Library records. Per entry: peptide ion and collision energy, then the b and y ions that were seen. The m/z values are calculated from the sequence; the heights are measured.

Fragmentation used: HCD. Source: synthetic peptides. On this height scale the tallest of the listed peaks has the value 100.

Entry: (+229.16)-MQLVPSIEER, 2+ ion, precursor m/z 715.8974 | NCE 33
BEGIN PEAKS
701.4218[100] (b_4)
304.1616[67] (y_2)
730.3730[49] (y_6)
602.3533[48] (b_3)
175.1190[45] (y_1)
361.2107[32] (b_1)
489.2693[31] (b_2)
1070.5841[15] (y_9)
829.4414[14] (y_7)
942.5255[11] (y_8)
1127.6332[11] (b_8)
885.5065[9] (b_6)
1256.6758[6] (b_9)
998.5906[5] (b_7)
433.2041[3] (y_3)
546.2882[2] (y_4)
633.3203[2] (y_5)
END PEAKS

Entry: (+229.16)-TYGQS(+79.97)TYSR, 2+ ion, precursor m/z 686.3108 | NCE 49
BEGIN PEAKS
175.1190[100] (y_1)
331.2179[74] (b_1)
551.3027[62] (b_3)
494.2812[48] (b_2)
262.1510[22] (y_2)
679.3613[19] (b_4)
425.2143[15] (y_3)
526.2620[10] (y_4)
END PEAKS

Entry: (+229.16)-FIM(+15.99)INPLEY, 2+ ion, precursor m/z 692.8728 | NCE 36
BEGIN PEAKS
864.4851[100] (b_5)
637.3581[77] (b_3)
490.3227[39] (b_2)
750.4421[31] (b_4)
377.2386[10] (b_1)
182.0812[8] (y_1)
521.2606[4] (y_4)
311.1237[2] (y_2)
961.5378[2] (b_6)
1074.6219[2] (b_7)
END PEAKS

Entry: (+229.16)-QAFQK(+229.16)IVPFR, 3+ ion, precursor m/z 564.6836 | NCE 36
BEGIN PEAKS
637.4053[100] (b_7^2)
587.8711[81] (b_6^2)
175.1190[75] (y_1)
531.3290[75] (b_5^2)
419.2401[38] (y_3)
667.9109[38] (y_9^2)
358.2288[31] (b_1)
759.4659[31] (b_9^2)
429.2659[25] (b_2)
632.3924[19] (y_8^2)
120.0811[12] (imm. F)
518.3085[12] (y_4)
576.3343[12] (b_3)
631.3926[12] (y_5)
1116.7091[12] (y_7)
558.8582[6] (y_7^2)
704.3929[6] (b_4)
END PEAKS

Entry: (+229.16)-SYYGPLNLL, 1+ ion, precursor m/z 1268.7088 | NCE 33
BEGIN PEAKS
700.3503[100] (b_4)
643.3289[99] (b_3)
480.2656[80] (b_2)
1024.5302[76] (b_7)
910.4872[40] (b_6)
317.2022[39] (b_1)
1137.6141[33] (b_8)
797.4031[14] (b_5)
569.3657[8] (y_5)
626.3872[6] (y_6)
359.2289[3] (y_3)
789.4505[3] (y_7)
952.5139[1] (y_8)
END PEAKS

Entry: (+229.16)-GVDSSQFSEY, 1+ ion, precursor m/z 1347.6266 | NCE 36
BEGIN PEAKS
501.2870[100] (b_3)
803.4097[43] (b_6)
675.3511[32] (b_5)
588.3190[28] (b_4)
287.1917[25] (b_1)
386.2601[19] (b_2)
950.4781[14] (b_7)
1037.5101[8] (b_8)
1166.5527[4] (b_9)
END PEAKS

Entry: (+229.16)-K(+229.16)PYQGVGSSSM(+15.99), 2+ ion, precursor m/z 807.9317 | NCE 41
BEGIN PEAKS
587.4281[100] (b_1)
516.8157[82] (b_5^2)
594.8607[49] (b_7^2)
166.0532[33] (y_1)
566.3500[30] (b_6^2)
638.3767[28] (b_8^2)
253.0853[26] (y_2)
1032.6243[22] (b_5)
975.6028[16] (b_4)
847.5442[10] (b_3)
681.8927[9] (b_9^2)
1131.6926[6] (b_6)
340.1173[4] (y_3)
1188.7141[4] (b_7)
1275.7461[3] (b_8)
684.4809[2] (b_2)
725.4088[2] (b_10^2)
484.1708[1] (y_5)
END PEAKS

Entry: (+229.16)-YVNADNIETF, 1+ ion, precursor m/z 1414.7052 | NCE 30
BEGIN PEAKS
792.4089[100] (b_5)
906.4518[89] (b_6)
393.2336[68] (b_1)
606.3448[52] (b_3)
492.3019[50] (b_2)
1019.5359[38] (b_7)
1148.5785[33] (b_8)
677.3820[28] (b_4)
1249.6262[10] (b_9)
267.1339[1] (y_2)
END PEAKS

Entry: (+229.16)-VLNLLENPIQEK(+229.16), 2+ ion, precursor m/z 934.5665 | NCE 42
BEGIN PEAKS
329.2386[100] (b_1)
556.3656[92] (b_3)
376.2757[53] (y_1)
669.4497[47] (b_4)
442.3227[46] (b_2)
843.5137[32] (y_5)
633.3769[29] (y_3)
505.3183[27] (y_2)
782.5338[23] (b_5)
911.5764[19] (b_6)
1025.6193[17] (b_7)
957.5566[8] (y_6)
746.4610[4] (y_4)
1086.5992[4] (y_7)
1199.6833[3] (y_8)
1122.6720[1] (b_8)
1312.7673[1] (y_9)
END PEAKS

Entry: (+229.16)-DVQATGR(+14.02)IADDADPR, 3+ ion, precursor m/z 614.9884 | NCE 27
BEGIN PEAKS
786.3968[100] (b_13^2)
272.1717[63] (y_2)
345.1971[5] (b_1)
693.3647[4] (b_11^2)
635.8513[3] (b_10^2)
572.3242[2] (b_3)
175.1190[1] (y_1)
444.2656[1] (b_2)
643.3613[1] (b_4)
749.8840[1] (y_14^2)
END PEAKS

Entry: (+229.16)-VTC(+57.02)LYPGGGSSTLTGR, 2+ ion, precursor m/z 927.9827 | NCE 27
BEGIN PEAKS
989.5010[100] (y_11)
866.4644[98] (b_5)
329.2386[54] (b_1)
703.4010[41] (b_4)
1152.5643[22] (y_12)
430.2863[20] (b_2)
590.3170[20] (b_3)
1526.7268[19] (y_15)
175.1190[8] (y_1)
1265.6484[7] (y_13)
1425.6791[7] (y_14)
892.4483[6] (y_10)
333.1881[4] (y_3)
778.4053[3] (y_8)
835.4268[3] (y_9)
446.2722[2] (y_4)
547.3198[2] (y_5)
634.3519[2] (y_6)
1020.5386[2] (b_7)
1409.6932[2] (b_12)
END PEAKS